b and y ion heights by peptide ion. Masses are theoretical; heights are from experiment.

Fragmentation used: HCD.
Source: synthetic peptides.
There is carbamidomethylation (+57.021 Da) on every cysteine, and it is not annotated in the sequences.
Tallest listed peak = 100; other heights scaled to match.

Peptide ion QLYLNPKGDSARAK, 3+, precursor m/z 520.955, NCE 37
147.113 (5) y1
218.150 (2) y2
242.150 (5) b2
266.664 (1) y5^2
352.688 (2) y7^2
374.251 (2) y3
405.213 (6) b3
416.735 (2) y8^2
445.288 (2) y4
465.262 (6) y9^2
522.283 (100) y10^2
532.320 (27) y5
578.825 (6) y11^2
647.347 (10) y6
704.369 (57) y7
832.464 (1) y8
929.516 (3) y9
1043.559 (15) y10

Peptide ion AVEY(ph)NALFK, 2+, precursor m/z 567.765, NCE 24
147.113 (6) y1
171.113 (42) b2
294.181 (11) y2
300.155 (4) b3
407.265 (4) y3
478.302 (3) y4
482.712 (30) y7^2
532.247 (25) y8^2
543.185 (2) b4
592.345 (5) y5
728.265 (2) b6
835.375 (23) y6
841.349 (3) b7
964.418 (100) y7
988.418 (2) b8
1063.486 (1) y8

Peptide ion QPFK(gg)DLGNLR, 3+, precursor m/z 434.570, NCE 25
175.119 (3) y1
286.679 (4) y5^2
288.203 (5) y2
373.187 (2) b3
402.246 (12) y3
459.267 (100) y4
465.262 (6) y7^2
538.796 (3) y8^2
572.352 (14) y5
587.322 (3) y9^2
687.378 (13) y6

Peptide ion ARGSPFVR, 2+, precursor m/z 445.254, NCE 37
175.119 (100) y1
228.146 (9) b2
235.130 (26) b5^2
259.658 (5) y4^2
274.187 (7) y2
372.199 (25) b4
409.735 (3) y7^2
421.256 (2) y3
518.309 (33) y4
605.341 (13) y5
616.320 (65) b6
662.362 (80) y6
715.389 (13) b7

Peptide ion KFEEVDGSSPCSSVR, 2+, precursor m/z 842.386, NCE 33
175.119 (13) y1
276.171 (13) b2
361.219 (5) y3
405.213 (11) b3
448.251 (3) y4
534.256 (11) b4
633.324 (13) b5
705.335 (34) y6
748.351 (16) b6
778.338 (3) y14^2
792.367 (21) y7
879.399 (16) y8
892.405 (5) b8
936.420 (100) y9
979.437 (5) b9
1051.447 (97) y10
1150.516 (45) y11
1279.558 (32) y12
1408.601 (50) y13
1555.669 (32) y14

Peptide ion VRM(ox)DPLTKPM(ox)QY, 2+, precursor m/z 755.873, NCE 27
256.177 (4) b2
310.140 (10) y2
457.175 (5) y3
518.239 (97) b4
527.789 (3) b9^2
554.228 (100) y4
601.307 (8) b10^2
665.336 (17) b11^2
682.323 (19) y5
728.376 (18) b6
783.371 (9) y6
829.424 (18) b7
957.519 (82) b8
993.507 (77) y8